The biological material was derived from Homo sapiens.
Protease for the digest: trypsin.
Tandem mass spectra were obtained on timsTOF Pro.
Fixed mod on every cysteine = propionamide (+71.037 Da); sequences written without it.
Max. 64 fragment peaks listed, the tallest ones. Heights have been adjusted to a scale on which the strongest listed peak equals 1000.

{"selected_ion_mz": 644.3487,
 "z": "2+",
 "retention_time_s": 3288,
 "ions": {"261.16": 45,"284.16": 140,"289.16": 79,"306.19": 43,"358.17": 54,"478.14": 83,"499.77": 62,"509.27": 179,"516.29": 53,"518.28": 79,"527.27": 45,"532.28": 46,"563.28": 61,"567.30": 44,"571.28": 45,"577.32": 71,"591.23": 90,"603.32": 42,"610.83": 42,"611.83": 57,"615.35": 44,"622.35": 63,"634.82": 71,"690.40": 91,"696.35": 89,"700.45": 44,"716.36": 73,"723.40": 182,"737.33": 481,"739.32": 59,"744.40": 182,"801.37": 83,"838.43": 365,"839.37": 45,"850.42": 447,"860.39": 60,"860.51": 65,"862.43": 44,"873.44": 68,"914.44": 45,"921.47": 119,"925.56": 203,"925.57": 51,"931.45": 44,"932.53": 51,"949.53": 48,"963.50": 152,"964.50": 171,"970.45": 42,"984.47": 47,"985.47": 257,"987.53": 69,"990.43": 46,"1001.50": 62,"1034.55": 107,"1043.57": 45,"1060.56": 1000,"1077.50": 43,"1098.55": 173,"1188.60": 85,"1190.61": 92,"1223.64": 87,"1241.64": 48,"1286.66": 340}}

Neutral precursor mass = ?
Applying (m/z − 1.00728) × 2 yields 1286.683 Da.

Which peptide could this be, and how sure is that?
VGAPLICCEIK, probability 99%

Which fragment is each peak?
478.14 -> int. CCE, 563.28 -> y4, 591.23 -> int. ICCE, 737.33 -> y5, 801.37 -> int. PLICCE, 850.42 -> y6, 963.50 -> y7, 964.50 -> y7 13C, 1060.56 -> y8, 1188.60 -> y10

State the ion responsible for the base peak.
At m/z 1060.56: y8, corresponding to the last 8 residues (PLICCEIK), charge 1+.

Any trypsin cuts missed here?
No site was missed.